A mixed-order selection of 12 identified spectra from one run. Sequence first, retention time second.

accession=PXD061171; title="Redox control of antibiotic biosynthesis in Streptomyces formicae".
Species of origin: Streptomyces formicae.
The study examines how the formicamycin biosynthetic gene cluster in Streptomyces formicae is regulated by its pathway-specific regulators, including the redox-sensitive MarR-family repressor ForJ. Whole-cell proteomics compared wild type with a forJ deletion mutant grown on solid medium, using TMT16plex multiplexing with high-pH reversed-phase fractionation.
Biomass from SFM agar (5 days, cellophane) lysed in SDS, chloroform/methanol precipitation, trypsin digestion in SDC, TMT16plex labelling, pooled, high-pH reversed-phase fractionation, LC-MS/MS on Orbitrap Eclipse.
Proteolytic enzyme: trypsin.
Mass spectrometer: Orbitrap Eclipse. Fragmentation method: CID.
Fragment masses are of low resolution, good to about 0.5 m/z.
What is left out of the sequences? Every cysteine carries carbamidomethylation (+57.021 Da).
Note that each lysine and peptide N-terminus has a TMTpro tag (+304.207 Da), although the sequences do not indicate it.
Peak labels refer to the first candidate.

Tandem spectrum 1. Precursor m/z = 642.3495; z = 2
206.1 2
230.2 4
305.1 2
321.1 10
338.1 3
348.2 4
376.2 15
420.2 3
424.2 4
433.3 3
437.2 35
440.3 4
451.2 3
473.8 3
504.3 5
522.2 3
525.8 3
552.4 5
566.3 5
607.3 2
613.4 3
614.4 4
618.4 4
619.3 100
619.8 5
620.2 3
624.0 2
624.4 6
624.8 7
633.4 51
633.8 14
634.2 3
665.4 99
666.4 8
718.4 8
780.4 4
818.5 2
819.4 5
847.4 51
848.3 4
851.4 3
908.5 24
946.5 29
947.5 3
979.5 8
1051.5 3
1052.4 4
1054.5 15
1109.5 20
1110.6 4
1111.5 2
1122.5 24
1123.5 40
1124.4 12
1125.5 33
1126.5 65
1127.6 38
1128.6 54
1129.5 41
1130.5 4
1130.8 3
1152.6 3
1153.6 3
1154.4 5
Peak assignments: 619.3 b4, 665.4 y5, 633.4 precursor-H2O²⁺, 847.4 b6, 437.2 y3, 946.5 b7, 908.5 y8, 1109.5 b8, 376.2 b1, 321.1 y2-NH3, 666.4 y5 iso1, 718.4 b5, 819.4 a6, 566.3 y4, 504.3 b3, 848.3 b6 iso1, 348.2 a1, 780.4 y6, 1110.6 b8 iso1, 433.3 b2, 420.2 y3-NH3, 851.4 y7, 338.1 y2, 947.5 b7 iso1
Matches: {"AGADVEVYR": 0.99}
tR = 48.7 min

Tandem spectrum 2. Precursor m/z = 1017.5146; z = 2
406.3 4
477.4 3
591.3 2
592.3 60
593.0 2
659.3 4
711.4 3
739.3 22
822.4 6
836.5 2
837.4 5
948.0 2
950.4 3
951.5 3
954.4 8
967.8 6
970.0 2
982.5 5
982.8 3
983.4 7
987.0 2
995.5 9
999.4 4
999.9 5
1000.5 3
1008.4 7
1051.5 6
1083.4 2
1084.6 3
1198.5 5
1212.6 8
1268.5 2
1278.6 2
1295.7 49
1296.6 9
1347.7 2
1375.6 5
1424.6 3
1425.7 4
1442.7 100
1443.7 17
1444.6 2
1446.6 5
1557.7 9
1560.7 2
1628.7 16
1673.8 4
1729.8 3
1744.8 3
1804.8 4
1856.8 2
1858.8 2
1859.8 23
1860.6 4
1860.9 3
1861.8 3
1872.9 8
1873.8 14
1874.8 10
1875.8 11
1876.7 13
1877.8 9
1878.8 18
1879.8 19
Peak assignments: 1442.7 y12, 592.3 b3, 1295.7 y11, 1859.8 b14, 739.3 b4, 1443.7 y12 iso1, 1628.7 y14, 1557.7 y13, 1296.6 y11 iso1, 1212.6 b8, 1008.4 precursor-H2O²⁺, 983.4 b6, 822.4 y7, 1051.5 y9, 1446.6 b10, 1375.6 b9, 1198.5 y10, 659.3 y6, 406.3 b1, 1425.7 y12-NH3, 1673.8 b12, 950.4 y8, 711.4 a4, 1084.6 b7, 1424.6 y12-H2O, 477.4 b2, 1744.8 b13, 836.5 b5, 1278.6 y11-NH3, 1560.7 b11, 1347.7 a9
Matches: {"TADFPFTQYANLADR": 0.99}
tR = 86.5 min

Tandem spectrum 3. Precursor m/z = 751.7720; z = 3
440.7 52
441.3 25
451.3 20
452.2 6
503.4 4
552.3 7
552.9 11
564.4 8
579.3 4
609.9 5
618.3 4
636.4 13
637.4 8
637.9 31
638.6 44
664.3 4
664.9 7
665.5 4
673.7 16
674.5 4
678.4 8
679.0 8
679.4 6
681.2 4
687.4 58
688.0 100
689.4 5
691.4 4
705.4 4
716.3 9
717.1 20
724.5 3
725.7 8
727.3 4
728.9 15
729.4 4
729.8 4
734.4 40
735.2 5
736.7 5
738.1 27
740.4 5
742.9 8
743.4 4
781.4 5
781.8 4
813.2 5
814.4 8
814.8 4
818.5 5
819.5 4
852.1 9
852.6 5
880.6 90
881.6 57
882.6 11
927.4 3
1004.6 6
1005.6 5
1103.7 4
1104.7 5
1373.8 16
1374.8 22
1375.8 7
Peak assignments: 880.6 y5, 687.4 b9²⁺, 881.6 y5 iso1, 440.7 y5²⁺, 637.9 b8²⁺, 451.3 y1, 1373.8 b9, 636.4 y3, 564.4 a2, 452.2 y1 iso1, 1004.6 b5, 818.5 b4, 1005.6 b5 iso1, 579.3 y2, 1103.7 b6, 705.4 b3
Matches: {"TWLLWVNGVPFGQK": 0.99}
tR = 105.6 min

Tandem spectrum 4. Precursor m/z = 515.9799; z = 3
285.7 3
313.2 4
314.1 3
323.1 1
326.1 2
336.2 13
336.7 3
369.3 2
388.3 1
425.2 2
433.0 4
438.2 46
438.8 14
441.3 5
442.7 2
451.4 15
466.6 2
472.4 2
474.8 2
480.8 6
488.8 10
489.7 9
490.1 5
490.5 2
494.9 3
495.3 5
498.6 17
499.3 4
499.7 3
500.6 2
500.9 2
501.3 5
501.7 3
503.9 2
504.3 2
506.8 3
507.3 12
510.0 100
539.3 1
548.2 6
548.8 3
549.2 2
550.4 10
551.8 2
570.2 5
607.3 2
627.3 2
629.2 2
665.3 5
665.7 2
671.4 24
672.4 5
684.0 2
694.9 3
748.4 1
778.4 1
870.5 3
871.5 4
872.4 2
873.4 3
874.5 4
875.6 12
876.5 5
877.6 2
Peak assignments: 510.0 precursor-H2O³⁺, 438.2 y5²⁺, 671.4 b3, 498.6 b6²⁺, 451.4 y1, 336.2 b3²⁺, 875.6 y5, 488.8 y6²⁺, 550.4 y2, 570.2 b2, 441.3 b5²⁺, 876.5 y5 iso1, 665.3 y3, 672.4 b3 iso1
Matches: {"QHTPLDVK": 0.99}
tR = 52.2 min

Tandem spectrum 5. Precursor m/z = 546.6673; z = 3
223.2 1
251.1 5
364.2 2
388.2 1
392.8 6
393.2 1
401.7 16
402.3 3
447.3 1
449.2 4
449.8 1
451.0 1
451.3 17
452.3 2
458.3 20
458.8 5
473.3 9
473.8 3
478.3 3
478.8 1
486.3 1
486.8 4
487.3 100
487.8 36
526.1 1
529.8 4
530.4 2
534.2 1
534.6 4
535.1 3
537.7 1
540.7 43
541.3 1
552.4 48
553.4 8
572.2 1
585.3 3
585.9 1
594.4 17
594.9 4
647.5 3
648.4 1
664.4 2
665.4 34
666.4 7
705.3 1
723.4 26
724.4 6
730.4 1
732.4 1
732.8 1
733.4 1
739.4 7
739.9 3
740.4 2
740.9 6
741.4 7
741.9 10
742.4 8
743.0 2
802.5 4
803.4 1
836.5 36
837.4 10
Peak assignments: 487.3 b6²⁺, 552.4 y2, 540.7 precursor-H2O³⁺, 836.5 b5, 665.4 y3, 723.4 b4, 458.3 y5²⁺, 594.4 b3, 451.3 y1, 401.7 y4²⁺, 837.4 b5 iso1, 553.4 y2 iso1, 666.4 y3 iso1, 724.4 b4 iso1, 392.8 y4-H2O²⁺, 802.5 y4, 647.5 y3-H2O, 585.3 b8-H2O²⁺, 478.3 b6-H2O²⁺, 452.3 y1 iso1, 648.4 y3-H2O iso1, 803.4 y4 iso1
Matches: {"AAFELHLTK": 0.99}
tR = 73.9 min

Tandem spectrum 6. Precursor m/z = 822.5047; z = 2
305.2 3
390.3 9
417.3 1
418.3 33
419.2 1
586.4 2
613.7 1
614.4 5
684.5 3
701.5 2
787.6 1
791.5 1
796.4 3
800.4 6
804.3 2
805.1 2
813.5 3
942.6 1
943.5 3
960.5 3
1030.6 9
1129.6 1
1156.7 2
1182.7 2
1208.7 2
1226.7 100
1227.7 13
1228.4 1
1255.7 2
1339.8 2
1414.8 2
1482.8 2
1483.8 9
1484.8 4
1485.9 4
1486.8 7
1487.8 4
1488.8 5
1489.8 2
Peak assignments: 1226.7 y12, 418.3 b1, 1227.7 y12 iso1, 390.3 a1, 1030.6 y10, 614.4 b3, 960.5 b7, 943.5 y9, 813.5 precursor-H2O²⁺, 684.5 y6, 1339.8 b11-NH3, 1255.7 b10, 701.5 b4, 1156.7 b9, 1208.7 y12-H2O, 586.4 a3, 942.6 b7-H2O, 419.2 b1 iso1
Matches: {"LPVSGTTPVVTLR": 0.99}
tR = 76.3 min

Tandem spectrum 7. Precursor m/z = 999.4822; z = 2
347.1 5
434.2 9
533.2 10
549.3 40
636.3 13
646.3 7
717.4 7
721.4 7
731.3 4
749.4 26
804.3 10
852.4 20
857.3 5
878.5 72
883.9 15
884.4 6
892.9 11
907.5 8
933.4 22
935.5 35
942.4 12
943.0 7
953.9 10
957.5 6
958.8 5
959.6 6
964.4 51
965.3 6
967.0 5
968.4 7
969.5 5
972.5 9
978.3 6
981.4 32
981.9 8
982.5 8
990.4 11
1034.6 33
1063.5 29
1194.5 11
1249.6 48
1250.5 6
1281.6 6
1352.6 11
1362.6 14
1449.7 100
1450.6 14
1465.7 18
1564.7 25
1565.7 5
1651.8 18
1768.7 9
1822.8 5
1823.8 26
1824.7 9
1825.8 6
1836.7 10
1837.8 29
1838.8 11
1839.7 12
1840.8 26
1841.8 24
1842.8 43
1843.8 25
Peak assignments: 1449.7 y13, 964.4 y9, 1249.6 y11, 549.3 b2, 935.5 b5, 1034.6 b6, 1063.5 y10, 749.4 b4, 1823.8 b14, 1564.7 y14, 1465.7 b10, 1651.8 b12, 1450.6 y13 iso1, 1362.6 y12, 636.3 b3, 1352.6 b9, 990.4 precursor-H2O²⁺, 1194.5 b7, 804.3 y8, 533.2 y5, 434.2 b1, 1824.7 b14 iso1, 907.5 a5, 717.4 y7, 721.4 a4, 646.3 y6, 1250.5 y11 iso1, 1281.6 b8, 965.3 y9 iso1, 347.1 y3, 1565.7 y14 iso1, 731.3 b4-H2O
Matches: {"EDSLWVCSALGEGDR": 0.99}
tR = 80.4 min

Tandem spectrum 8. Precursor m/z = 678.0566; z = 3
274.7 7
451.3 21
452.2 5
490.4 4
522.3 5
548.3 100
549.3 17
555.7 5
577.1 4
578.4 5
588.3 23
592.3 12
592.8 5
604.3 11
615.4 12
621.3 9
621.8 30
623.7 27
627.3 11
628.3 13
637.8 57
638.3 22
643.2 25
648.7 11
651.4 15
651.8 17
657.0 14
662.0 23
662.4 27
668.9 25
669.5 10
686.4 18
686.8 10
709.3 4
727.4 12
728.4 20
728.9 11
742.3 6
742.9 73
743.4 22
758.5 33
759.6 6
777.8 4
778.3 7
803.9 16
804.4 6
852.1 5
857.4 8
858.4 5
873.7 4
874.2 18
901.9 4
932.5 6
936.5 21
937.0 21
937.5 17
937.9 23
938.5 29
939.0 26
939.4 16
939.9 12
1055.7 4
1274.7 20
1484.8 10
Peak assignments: 548.3 y2, 742.9 b9²⁺, 637.8 b7²⁺, 758.5 y4, 588.3 b6²⁺, 451.3 y1, 1274.7 b7, 686.4 b8²⁺, 549.3 y2 iso1, 1484.8 b9, 857.4 y5, 274.7 y2²⁺, 759.6 y4 iso1, 452.2 y1 iso1, 858.4 y5 iso1
Matches: {"YRDLYCVPIPK": 0.99}
tR = 74.3 min

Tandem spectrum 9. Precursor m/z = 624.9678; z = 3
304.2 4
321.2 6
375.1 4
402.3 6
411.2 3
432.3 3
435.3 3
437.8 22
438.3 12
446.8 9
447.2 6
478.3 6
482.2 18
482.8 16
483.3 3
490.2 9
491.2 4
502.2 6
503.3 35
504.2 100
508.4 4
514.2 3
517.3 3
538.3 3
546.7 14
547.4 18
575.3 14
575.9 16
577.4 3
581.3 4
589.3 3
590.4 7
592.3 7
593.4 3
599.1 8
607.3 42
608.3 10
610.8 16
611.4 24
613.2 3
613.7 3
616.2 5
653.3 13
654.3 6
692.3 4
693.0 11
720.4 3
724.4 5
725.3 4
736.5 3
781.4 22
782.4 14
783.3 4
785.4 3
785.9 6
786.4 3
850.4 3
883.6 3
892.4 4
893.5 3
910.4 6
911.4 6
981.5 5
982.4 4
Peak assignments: 781.4 y7, 482.2 b8²⁺ or y9-H2O²⁺, 610.8 b11²⁺, 782.4 y7 iso1, 546.7 b9²⁺, 575.3 b10²⁺, 653.3 y5, 446.8 y8-H2O²⁺ or b7²⁺, 490.2 y4, 654.3 y5 iso1, 910.4 y8, 724.4 y6, 981.5 y9, 375.1 y3, 304.2 y2, 720.4 b5, 577.4 y11²⁺, 435.3 a2
Matches: {"ASDAATAAEGAYDAER": 0.99}
tR = 52.9 min

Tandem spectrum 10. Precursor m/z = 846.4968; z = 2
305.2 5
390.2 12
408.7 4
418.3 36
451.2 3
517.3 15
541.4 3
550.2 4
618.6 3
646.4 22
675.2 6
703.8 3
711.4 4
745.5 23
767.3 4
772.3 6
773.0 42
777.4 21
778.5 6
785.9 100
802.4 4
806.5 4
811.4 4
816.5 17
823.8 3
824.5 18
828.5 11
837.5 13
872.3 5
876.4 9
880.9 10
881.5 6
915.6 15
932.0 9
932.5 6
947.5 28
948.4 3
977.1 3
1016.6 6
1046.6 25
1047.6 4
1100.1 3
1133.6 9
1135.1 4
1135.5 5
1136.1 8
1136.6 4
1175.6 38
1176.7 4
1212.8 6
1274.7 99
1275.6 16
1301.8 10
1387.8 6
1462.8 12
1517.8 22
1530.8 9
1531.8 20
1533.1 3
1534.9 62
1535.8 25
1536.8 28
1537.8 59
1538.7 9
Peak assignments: 1274.7 y12, 1175.6 y11, 418.3 b1, 947.5 y9, 1046.6 y10, 745.5 b4, 646.4 b3, 1517.8 b12, 777.4 y7, 816.5 b5, 1275.6 y12 iso1, 915.6 b6, 517.3 b2, 837.5 precursor-H2O²⁺, 390.2 a1, 1301.8 b10, 876.4 y8, 1016.6 b7, 778.5 y7 iso1, 1212.8 b9-H2O, 1176.7 y11 iso1, 1047.6 y10 iso1, 948.4 y9 iso1
Matches: {"IVEVAVTTLATDR": 0.99}
tR = 95.2 min

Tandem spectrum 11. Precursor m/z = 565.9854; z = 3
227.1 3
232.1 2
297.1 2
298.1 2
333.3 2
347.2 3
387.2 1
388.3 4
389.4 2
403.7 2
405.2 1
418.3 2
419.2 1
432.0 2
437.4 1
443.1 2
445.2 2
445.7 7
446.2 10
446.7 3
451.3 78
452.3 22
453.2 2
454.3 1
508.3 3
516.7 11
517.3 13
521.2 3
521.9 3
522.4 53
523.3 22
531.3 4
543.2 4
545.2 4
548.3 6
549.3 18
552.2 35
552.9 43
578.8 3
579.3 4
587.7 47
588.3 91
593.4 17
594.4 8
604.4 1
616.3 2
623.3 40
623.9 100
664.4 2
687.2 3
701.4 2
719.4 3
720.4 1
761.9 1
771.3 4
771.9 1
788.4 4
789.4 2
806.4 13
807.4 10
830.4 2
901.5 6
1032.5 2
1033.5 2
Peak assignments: 451.3 y1, 522.4 y2, 587.7 b9²⁺, 623.3 b10²⁺, 552.2 b8²⁺, 523.3 y2 iso1, 593.4 y3, 806.4 b5, 516.7 b7²⁺, 446.2 y6²⁺, 594.4 y3 iso1, 388.3 y5-H2O²⁺, 788.4 b5-H2O, 578.8 b9-H2O²⁺, 719.4 b4, 701.4 b4-H2O, 789.4 b5-H2O iso1, 720.4 b4 iso1
Matches: {"LDADSPEAAAK": 0.99}
tR = 54.3 min

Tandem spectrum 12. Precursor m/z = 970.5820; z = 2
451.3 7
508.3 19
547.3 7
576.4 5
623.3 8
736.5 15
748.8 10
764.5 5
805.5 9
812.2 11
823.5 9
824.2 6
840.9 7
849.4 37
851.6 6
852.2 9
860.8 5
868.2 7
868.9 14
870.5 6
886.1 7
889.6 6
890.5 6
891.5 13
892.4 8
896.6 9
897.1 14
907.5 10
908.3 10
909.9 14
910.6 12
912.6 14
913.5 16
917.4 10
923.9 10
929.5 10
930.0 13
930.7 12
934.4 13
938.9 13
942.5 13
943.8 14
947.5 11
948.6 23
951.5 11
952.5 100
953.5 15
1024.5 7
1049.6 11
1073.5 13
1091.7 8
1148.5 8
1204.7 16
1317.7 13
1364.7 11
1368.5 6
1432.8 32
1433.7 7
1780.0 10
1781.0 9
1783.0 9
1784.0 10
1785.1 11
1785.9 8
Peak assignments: 849.4 y5, 1432.8 b11, 948.6 y6, 508.3 y2, 1204.7 b9, 736.5 y4, 891.5 b6, 1317.7 b10, 1073.5 b8-H2O, 1049.6 y7, 1364.7 y10, 623.3 y3, 1091.7 b8, 892.4 b6 iso1, 451.3 y1, 1433.7 b11 iso1, 764.5 a5, 576.4 b3
Matches: {"GLTSEVTVLLDGK": 0.99}
tR = 96.6 min